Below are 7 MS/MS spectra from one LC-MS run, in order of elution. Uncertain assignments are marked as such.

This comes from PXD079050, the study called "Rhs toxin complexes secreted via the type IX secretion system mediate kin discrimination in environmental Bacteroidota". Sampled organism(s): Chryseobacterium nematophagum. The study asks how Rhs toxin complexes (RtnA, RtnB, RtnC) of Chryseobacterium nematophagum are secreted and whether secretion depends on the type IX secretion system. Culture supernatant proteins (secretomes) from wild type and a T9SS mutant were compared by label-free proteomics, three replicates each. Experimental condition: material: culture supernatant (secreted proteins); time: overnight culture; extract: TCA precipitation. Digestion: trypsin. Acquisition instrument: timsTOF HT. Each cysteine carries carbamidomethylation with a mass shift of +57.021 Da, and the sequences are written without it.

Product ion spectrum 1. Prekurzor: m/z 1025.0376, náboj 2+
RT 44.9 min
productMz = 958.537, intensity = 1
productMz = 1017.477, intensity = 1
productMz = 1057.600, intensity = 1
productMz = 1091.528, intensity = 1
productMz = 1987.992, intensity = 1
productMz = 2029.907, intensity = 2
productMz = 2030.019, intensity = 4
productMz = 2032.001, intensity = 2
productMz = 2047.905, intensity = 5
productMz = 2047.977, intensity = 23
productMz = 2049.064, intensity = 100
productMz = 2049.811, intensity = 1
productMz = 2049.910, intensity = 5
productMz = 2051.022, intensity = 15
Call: KGDVLAFNIVNIQDSSSNK
Assignment confidence: 60%
Interpreted peaks:
y10	1091.53
b9	958.54
b10	1057.60
p	2049.06

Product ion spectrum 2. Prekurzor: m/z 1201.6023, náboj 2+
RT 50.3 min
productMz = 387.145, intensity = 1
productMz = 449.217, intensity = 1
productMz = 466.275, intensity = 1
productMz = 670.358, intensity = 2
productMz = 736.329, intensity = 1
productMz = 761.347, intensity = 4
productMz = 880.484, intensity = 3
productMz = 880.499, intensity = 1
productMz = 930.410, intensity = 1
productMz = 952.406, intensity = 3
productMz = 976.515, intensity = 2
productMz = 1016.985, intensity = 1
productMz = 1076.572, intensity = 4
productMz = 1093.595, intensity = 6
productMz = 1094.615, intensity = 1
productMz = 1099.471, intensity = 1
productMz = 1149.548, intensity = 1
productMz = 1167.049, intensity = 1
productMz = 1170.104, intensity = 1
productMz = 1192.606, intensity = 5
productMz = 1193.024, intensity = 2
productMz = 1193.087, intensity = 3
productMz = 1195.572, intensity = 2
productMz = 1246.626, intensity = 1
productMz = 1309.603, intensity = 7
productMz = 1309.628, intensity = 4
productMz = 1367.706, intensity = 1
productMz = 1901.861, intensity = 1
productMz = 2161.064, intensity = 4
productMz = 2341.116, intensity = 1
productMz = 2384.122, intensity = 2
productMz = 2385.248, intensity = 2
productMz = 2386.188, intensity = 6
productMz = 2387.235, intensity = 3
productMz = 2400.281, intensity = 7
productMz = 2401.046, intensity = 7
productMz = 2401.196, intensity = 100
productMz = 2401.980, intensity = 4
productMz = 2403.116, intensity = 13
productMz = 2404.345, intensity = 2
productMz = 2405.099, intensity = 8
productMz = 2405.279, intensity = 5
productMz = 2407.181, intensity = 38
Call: IQSVQNPLNVPLFSENAQEM(ox)K
Assignment confidence: 90%
Error: -2.0 ppm
Organism: Chryseobacterium nematophagum
Stretches of unproven order: I1-Q2, S3-N6, P7-L8, N9-V10, P11-L12, S14-E15, N16-K21
Interpreted peaks:
y6	736.33
y8	952.41
y9	1099.47
y11	1309.60
y19	2161.06
b6	670.36
b8	880.48
b10	1093.60
b9-H2O	976.52
b10-NH3	1076.57
p-H2O++	1192.61
p-NH3++	1193.09

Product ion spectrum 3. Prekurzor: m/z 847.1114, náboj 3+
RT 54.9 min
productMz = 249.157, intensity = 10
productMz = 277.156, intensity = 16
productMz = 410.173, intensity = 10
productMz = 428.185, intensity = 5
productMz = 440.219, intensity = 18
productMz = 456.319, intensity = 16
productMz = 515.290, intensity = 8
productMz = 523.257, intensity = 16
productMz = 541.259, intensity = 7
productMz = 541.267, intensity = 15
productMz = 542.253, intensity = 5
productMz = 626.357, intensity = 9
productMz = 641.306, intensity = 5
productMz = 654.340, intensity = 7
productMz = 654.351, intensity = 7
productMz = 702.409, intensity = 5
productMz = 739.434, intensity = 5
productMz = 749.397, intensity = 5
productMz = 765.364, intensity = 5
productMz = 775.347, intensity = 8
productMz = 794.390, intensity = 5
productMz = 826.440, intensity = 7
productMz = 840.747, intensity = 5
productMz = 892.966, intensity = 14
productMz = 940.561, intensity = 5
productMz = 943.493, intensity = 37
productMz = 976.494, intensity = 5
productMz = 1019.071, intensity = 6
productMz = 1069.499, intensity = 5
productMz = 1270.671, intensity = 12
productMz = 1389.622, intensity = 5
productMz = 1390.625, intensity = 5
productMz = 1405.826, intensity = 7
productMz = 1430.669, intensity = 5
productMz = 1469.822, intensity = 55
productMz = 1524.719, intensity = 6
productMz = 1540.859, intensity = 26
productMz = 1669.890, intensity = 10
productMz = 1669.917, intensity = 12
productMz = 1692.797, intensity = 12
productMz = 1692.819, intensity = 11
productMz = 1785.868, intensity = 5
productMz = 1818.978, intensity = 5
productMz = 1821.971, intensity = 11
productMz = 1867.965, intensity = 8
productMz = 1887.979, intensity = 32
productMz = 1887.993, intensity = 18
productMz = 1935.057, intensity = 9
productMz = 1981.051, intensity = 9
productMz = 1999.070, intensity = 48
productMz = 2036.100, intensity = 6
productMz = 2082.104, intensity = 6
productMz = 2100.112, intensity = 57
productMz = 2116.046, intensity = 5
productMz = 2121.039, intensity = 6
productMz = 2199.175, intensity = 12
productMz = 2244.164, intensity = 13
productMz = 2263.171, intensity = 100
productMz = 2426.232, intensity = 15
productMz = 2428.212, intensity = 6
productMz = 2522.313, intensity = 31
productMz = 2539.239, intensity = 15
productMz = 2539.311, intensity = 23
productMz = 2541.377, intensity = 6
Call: IYYTLTDEAPM(ox)LATHSFLPIVK
Assignment confidence: 99%
Error: +1.7 ppm
Stretches of unproven order: P10-T14, H15-L18, P19-K22
Interpreted peaks:
y4	456.32
y8	940.56
y13	1469.82
y14	1540.86
y15	1669.89
y16++	892.97
y17++	943.49
y18	1999.07
y19	2100.11
y20	2263.17
y21	2426.23
b2	277.16
b3	440.22
b4	541.27
b5	654.35
y13-CH4SO	1405.83
y17-CH4SO	1821.97
y17-H2O	1867.97
y18-CH4SO	1935.06
y18-H2O	1981.05
y19-CH4SO	2036.10
y19-H2O	2082.10
y20-CH4SO	2199.18
b4-H2O	523.26
a5	626.36
p	2539.31
int(YYT-H2O)	410.17
int(YYT)	428.19

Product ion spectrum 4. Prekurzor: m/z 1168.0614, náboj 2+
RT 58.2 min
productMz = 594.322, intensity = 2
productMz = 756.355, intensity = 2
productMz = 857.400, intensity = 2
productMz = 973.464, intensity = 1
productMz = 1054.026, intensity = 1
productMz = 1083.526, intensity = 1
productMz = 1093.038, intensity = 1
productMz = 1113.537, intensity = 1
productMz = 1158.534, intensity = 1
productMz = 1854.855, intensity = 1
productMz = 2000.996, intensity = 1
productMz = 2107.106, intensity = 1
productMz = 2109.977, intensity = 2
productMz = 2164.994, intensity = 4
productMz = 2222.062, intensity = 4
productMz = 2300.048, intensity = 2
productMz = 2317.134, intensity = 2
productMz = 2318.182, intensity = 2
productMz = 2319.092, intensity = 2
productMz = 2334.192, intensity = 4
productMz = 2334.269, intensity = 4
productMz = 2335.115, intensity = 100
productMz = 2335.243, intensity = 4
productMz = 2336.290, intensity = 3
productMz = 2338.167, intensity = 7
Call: IGPFGDDASLFSSALTYTSGSNK
Assignment confidence: 60%
Interpreted peaks:
y7	756.36
y8	857.40
y21	2164.99
b10	973.46
p	2335.12

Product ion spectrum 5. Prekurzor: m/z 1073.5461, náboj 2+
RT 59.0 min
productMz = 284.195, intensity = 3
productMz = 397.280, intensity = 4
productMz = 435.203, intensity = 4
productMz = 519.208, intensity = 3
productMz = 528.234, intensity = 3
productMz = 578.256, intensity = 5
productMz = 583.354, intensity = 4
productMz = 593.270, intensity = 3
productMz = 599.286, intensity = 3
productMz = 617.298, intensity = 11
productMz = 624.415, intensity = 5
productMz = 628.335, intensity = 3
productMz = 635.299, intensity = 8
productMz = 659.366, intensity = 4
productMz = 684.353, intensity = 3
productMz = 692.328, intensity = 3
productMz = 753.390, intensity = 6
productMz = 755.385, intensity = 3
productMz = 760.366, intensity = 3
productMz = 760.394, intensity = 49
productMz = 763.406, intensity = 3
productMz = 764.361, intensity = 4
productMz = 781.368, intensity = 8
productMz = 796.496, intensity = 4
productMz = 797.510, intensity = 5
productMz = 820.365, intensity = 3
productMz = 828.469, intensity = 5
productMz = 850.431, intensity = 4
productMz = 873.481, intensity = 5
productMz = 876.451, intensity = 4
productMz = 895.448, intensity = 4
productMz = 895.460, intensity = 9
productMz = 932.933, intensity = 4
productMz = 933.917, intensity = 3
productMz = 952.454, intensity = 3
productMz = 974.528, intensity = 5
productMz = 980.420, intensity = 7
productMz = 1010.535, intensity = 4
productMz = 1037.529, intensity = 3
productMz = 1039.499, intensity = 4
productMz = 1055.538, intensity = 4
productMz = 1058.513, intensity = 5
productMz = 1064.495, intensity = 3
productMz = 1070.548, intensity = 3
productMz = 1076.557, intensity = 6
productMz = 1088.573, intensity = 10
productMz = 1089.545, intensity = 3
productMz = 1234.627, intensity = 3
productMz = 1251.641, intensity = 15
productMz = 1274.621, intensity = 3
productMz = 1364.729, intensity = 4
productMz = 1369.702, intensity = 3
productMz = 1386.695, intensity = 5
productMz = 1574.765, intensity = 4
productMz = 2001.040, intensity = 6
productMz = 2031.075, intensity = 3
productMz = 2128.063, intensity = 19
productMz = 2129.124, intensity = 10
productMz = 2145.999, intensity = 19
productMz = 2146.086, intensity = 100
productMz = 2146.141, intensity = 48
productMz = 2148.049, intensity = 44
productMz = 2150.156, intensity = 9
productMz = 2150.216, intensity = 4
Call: ADSLTFFIYNTLPGTTSAAR
Assignment confidence: 90%
Error: +1.6 ppm
Organism: Chryseobacterium nematophagum
Stretches of unproven order: A1-F6, P13-R20
Interpreted peaks:
y8	760.39
y9	873.48
y10	974.53
y11	1088.57
y12	1251.64
y13	1364.73
b6	635.30
b8	895.46
b9	1058.51
b12	1386.70
y11-H2O	1070.55
y12-NH3	1234.63
b6-H2O	617.30
b7-H2O	764.36
p	2146.09

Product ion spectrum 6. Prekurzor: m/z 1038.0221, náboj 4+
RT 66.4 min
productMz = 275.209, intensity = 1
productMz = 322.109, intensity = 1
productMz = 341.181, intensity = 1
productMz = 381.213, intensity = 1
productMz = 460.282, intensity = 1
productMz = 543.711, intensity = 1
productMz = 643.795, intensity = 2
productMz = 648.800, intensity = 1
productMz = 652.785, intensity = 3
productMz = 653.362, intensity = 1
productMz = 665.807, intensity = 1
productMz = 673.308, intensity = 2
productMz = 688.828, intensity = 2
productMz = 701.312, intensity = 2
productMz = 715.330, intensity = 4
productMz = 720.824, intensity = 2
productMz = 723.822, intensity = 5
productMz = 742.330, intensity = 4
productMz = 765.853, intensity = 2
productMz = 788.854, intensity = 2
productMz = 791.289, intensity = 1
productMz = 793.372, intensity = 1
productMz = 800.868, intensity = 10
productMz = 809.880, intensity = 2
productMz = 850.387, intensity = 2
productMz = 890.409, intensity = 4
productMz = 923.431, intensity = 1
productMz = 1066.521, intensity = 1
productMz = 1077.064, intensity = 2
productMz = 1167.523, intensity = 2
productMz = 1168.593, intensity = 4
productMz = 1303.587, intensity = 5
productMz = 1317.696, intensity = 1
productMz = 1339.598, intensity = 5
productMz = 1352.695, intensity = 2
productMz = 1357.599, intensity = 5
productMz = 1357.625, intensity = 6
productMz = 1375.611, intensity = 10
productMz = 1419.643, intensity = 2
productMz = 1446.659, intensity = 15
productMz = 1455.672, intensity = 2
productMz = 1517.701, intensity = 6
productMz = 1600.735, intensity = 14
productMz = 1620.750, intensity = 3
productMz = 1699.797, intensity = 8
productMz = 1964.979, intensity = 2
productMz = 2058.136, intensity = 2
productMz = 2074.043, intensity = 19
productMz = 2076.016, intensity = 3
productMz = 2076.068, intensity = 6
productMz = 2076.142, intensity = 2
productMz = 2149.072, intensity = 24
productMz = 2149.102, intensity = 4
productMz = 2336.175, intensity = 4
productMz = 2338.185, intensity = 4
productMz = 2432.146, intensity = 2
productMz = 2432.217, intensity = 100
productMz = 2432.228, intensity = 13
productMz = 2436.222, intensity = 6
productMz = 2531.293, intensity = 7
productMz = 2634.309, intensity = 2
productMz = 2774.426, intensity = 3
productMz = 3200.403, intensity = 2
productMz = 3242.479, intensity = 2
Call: SIFEEHFPSETAAATVPSVPSVACSTPIALEWDEAFKK
Assignment confidence: 90%
Error: +12.1 ppm
Organism: Chryseobacterium nematophagum
Stretches of unproven order: S1-F7, P8-T11, P17-V19, P20-S21, V22-F36
Interpreted peaks:
y2	275.21
y17	1964.98
y19	2149.07
y22	2432.22
y23	2531.29
y26	2774.43
b7	890.41
b11++	652.79
b12	1375.61
b13	1446.66
b13++	723.82
b14	1517.70
b15++	809.88
y19-NH3++	1066.52
b11-H2O++	643.80
b12-H2O	1357.60
b15-H2O	1600.74
b15-H2O++	800.87
b16-H2O	1699.80
int(PSVP)	381.21

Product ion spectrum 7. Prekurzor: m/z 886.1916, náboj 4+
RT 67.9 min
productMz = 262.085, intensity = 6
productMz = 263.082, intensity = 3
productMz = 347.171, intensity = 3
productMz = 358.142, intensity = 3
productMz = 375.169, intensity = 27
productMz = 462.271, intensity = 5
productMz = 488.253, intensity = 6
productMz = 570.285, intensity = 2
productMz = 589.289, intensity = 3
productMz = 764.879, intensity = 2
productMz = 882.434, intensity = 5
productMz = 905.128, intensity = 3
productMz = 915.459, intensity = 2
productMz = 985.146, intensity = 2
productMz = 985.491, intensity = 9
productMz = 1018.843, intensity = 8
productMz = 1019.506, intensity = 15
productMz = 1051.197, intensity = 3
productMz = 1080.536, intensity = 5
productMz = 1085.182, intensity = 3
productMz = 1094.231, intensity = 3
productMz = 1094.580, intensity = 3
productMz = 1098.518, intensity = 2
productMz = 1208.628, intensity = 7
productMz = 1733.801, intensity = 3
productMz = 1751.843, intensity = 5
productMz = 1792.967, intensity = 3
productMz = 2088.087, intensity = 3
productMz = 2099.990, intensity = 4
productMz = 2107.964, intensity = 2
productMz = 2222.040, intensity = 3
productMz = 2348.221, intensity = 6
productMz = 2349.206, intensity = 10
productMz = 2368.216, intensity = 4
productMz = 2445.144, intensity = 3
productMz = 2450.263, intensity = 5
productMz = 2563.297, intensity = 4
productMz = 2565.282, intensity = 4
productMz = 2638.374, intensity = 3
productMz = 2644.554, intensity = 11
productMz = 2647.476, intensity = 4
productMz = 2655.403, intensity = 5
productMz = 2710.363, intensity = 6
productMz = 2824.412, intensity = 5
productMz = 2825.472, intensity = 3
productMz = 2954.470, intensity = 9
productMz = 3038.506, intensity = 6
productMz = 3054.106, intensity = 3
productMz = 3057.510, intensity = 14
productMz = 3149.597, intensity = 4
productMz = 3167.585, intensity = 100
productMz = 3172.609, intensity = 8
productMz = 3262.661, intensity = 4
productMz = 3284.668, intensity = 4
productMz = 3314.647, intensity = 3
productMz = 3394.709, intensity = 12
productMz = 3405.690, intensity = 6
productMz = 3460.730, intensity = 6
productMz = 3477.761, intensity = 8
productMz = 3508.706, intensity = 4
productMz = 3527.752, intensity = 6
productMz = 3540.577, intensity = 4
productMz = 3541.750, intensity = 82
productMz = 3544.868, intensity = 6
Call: M(ox)NILTENFNTPYHSAPFNIIKNEDFLPAFK
Assignment confidence: 99%
Error: -0.4 ppm
Stretches of unproven order: N9-T10, P11-Y12, H13-A15, P16-N18, N22-L26, P27-K30
Interpreted peaks:
y4	462.27
y9	1080.54
y10	1208.63
y15	1792.97
y18	2088.09
y20	2348.22
y22	2563.30
y23	2710.36
y24	2824.41
y25+++	985.15
y26+++	1018.84
y27	3167.59
y28+++	1094.23
y29	3394.71
b2	262.09
b3	375.17
b4	488.25
b18	2107.96
y27-H2O	3149.60
y28-H2O	3262.66
b3-NH3	358.14
b8-CH4SO	915.46
a3	347.17
p	3541.75
y20 iso1	2349.21